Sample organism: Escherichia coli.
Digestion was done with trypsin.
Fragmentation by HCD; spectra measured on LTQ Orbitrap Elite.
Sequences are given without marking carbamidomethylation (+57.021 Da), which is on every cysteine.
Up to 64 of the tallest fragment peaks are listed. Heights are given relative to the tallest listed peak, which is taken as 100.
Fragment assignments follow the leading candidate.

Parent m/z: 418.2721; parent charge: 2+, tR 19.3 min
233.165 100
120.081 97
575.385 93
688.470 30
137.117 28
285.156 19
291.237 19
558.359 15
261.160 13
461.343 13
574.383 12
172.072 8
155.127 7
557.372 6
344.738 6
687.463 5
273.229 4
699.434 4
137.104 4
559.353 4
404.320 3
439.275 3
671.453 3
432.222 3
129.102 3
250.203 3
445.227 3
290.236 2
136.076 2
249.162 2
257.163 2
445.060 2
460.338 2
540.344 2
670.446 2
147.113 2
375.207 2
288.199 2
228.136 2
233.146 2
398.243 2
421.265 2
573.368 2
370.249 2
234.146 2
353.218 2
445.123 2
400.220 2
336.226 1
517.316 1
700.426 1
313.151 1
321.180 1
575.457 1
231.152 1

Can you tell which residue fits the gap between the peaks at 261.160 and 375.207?
The gap is 114.047, which matches asparagine (N), residue mass 114.043.

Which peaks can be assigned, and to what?
y1: 155.127
y2: 291.237
y3: 404.320
y4: 461.343
y5: 575.385
y5(2+): 288.199
y6: 688.470
y6(2+): 344.738
b2: 261.160
b3: 375.207
b4: 432.222
y1-H2O: 137.117
y2-H2O: 273.229
y5-NH3: 558.359
y6-NH3(2+): 336.226
a2: 233.165
int. NG: 172.072
int. IN: 228.136
int. LK[+8.0142]: 250.203
int. ING: 285.156
int. INGL: 398.243
int. NGLK[+8.0142]: 421.265
imm F: 120.081
y5-NH3 M+1: 559.353

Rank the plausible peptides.
FINGLK[+8.0142]K[+8.0142]
P(correct): 0.99

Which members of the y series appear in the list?
y1, y2, y3, y4, y5 and y6.

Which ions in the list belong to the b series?
b2, b3 and b4.

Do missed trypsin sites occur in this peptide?
Missed sites: 0.

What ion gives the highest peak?
What appears at m/z 233.165 is a2, namely the first 2 residues (FI), charge 1+, minus CO.